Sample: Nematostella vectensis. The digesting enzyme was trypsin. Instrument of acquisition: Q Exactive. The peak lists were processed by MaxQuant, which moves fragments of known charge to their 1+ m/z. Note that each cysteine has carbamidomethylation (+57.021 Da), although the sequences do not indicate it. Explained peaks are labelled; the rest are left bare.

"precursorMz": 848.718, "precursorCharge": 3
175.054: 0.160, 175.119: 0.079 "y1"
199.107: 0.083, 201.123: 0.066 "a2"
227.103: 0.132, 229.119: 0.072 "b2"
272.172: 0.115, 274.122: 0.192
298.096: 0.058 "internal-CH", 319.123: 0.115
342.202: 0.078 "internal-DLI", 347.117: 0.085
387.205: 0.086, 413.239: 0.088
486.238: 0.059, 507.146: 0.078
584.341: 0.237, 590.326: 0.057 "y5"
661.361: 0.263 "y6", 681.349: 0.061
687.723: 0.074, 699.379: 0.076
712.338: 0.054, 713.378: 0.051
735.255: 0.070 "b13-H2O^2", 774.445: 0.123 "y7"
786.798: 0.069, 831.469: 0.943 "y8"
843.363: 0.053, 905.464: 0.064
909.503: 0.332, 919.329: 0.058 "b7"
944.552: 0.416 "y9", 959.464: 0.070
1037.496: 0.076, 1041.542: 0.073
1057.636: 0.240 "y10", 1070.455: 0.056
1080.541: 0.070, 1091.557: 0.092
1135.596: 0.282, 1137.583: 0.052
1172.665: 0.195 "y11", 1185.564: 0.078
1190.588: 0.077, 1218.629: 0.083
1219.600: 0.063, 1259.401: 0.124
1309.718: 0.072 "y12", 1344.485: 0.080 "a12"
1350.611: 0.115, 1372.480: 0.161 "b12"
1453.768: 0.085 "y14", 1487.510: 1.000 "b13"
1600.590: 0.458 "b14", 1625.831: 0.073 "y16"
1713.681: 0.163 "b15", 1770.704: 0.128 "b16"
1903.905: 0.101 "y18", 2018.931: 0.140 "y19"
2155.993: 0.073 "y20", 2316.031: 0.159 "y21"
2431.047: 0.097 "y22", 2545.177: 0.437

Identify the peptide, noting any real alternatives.
#1 IDCHDYDGDGSHDLIGIANTSLR, probability 0.99

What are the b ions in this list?
b2, b7, b12, b13, b14, b15 and b16.